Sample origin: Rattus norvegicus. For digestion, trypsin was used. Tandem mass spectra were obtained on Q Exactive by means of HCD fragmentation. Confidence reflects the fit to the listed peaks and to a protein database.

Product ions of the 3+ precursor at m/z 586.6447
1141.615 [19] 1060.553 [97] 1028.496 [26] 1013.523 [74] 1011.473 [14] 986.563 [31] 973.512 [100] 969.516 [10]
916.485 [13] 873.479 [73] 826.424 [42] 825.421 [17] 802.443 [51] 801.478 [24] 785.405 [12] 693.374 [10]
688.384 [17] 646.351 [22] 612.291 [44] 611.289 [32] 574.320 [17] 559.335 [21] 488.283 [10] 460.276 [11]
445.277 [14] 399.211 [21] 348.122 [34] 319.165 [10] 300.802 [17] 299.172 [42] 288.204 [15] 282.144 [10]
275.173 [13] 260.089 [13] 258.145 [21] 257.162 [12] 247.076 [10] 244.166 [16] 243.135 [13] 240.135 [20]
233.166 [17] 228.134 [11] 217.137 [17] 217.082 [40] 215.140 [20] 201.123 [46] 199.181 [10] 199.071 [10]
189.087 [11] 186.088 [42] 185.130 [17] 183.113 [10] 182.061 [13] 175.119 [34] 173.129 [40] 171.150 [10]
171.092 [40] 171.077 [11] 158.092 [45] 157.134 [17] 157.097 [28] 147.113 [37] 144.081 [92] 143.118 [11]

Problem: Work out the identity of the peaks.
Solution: 147.113 y1 | 275.173 y2 | 445.277 y4 | 574.320 y5 | 916.485 y8 | 1013.523 y9 | 1141.615 y10 | 693.374 y12(2+) | 157.097 b2 | 258.145 b3 | 257.162 y2-H2O | 240.135 b3-H2O | 825.421 b8-NH3

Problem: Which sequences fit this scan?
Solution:
- GVTDMIKPDQVEGIQK 0.99

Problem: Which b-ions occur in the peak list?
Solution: b2 and b3.

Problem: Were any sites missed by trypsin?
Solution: None present.

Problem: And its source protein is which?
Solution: Kinectin 1 (Ktn1, A0A8I6A4W2), residues 252 to 267.

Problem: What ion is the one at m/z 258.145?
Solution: m/z 258.145 is assigned as b3, that is, the first 3 residues (GVT), charge 1+.